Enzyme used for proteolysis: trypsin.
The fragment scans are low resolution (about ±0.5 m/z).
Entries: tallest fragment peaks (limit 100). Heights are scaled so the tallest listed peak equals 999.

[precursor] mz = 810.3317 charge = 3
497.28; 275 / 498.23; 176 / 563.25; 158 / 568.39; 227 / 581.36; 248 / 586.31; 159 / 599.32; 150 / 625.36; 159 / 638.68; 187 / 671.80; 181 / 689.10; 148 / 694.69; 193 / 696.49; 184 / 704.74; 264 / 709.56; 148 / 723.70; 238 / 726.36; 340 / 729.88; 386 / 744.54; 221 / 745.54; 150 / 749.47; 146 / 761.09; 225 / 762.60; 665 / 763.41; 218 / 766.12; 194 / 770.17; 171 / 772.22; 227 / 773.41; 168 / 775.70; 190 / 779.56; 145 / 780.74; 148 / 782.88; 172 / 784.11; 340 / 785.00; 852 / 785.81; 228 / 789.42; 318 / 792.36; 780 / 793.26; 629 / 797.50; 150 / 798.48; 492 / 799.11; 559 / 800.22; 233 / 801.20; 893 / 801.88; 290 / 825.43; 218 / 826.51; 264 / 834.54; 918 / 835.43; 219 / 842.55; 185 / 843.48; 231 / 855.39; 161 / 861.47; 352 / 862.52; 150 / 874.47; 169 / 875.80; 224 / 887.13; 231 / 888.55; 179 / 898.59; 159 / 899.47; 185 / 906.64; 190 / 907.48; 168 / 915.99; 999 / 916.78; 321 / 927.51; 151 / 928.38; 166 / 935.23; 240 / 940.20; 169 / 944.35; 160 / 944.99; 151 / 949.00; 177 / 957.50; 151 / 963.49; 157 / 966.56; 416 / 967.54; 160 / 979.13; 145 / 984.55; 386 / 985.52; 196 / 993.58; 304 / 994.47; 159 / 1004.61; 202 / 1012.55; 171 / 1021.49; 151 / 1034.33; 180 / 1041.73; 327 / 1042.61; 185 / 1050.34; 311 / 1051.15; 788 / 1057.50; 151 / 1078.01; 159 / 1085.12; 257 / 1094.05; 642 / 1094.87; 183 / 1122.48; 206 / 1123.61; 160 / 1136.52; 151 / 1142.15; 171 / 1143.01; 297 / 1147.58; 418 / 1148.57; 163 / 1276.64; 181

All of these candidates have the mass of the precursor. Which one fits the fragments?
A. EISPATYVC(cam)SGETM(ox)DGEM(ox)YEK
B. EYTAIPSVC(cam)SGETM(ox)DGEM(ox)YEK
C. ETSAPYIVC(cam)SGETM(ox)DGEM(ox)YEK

Best fit: A
b and y ion matches: 17 for A, 11 for B and 11 for C.

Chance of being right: 0.99
Fragment ions: 586.31 is y4; 599.32 is b6; 704.74 is y12++; 772.22 is y6 or b14++; 785.00 is y13++; 834.54 is y14++; 861.47 is b8; 862.52 is b8 iso1; 915.99 is y15++; 966.56 is y16++; 1021.49 is b9; 1034.33 is y8; 1050.34 is y18++; 1094.05 is y19++